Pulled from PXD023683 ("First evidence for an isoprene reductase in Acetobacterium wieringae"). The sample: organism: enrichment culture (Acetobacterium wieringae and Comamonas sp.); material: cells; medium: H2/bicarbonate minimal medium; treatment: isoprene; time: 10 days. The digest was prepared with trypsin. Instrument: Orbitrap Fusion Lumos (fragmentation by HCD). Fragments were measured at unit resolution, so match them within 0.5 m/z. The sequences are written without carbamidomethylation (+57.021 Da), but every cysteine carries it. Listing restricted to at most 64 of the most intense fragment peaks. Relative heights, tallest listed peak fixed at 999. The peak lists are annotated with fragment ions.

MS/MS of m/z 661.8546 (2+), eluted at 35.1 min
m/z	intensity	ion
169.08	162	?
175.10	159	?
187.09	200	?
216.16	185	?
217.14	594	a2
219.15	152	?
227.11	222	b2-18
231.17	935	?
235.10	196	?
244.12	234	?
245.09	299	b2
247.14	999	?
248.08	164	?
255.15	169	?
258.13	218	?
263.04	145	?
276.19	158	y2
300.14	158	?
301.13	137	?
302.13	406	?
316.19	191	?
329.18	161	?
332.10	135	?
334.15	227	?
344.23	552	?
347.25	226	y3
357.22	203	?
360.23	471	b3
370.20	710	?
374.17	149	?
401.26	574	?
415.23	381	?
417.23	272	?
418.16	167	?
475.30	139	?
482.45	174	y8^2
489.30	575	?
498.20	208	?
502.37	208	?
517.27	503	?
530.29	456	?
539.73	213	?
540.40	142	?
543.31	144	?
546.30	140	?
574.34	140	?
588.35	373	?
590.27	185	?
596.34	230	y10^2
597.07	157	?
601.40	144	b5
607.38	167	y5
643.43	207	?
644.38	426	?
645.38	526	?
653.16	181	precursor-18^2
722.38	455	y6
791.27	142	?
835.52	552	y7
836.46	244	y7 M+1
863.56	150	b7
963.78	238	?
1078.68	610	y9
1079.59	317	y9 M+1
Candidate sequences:
1) MLDKLDFLAEK, 99%
Modified residues: none
Elemental formula: C60H99N13O18S
Calculated mass: 1321.6952 Da
Explained intensity: 28%
Backbone bonds with an ion: 9 of 10
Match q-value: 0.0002